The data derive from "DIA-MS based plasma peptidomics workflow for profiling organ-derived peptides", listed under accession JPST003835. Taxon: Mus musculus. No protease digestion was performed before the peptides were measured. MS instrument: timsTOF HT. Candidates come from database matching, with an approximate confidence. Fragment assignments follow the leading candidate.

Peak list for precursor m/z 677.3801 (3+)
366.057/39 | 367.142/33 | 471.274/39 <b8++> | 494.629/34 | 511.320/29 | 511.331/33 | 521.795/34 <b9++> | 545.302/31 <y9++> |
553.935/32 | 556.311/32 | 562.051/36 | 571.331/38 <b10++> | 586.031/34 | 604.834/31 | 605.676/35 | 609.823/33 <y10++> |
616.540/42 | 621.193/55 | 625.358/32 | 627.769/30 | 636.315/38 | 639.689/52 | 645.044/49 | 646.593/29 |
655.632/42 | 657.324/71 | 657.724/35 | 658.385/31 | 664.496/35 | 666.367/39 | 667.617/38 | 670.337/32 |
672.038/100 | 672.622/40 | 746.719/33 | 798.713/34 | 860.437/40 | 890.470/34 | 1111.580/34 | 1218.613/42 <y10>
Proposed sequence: LRAITEKETVEKERQSI
How sure: very likely, 90%
PTMs: none; Molecular formula: C86H152N26O30; Theoretical neutral mass: 2029.1168 Da; Precursor error: +0.8 ppm; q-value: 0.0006; Protein: Secretogranin-3 (Scg3, P47867); Neutral mass: 2029.118 Da